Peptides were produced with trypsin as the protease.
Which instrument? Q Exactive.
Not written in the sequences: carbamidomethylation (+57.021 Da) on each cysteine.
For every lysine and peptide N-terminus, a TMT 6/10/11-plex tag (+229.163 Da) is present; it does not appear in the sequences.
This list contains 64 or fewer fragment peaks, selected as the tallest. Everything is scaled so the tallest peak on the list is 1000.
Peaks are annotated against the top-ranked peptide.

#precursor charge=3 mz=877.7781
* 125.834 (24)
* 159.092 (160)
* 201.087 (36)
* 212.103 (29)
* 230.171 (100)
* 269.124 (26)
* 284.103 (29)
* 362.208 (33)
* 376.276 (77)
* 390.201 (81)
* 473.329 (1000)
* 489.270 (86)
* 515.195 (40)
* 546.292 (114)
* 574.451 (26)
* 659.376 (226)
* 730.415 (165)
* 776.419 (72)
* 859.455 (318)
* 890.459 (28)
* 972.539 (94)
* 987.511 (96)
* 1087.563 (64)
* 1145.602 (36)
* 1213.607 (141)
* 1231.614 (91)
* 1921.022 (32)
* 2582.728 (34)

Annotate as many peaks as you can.
159.092 -> imm(W), 201.087 -> internal AE, 212.103 -> internal NP, 230.171 -> intact tag, 269.124 -> internal PNG, 362.208 -> a1, 376.276 -> y1, 390.201 -> b1, 473.329 -> y2, 489.270 -> b2, 515.195 -> internal PNGMD, 546.292 -> b3, 659.376 -> b4, 730.415 -> b5, 776.419 -> y5, 859.455 -> b6, 890.459 -> y6, 972.539 -> b7, 987.511 -> y7, 1087.563 -> b8, 1213.607 -> b10-H2O, 1231.614 -> b10

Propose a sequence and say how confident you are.
CVGIAEIDGSIWNPNGMDPK, probability 99%

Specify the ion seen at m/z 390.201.
The signal at m/z 390.201 corresponds to b1, namely the first residue (C), charge 1+.

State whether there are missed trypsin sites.
Zero missed sites.

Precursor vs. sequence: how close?
Against the calculated m/z of 877.7819, the error is -4.3 ppm.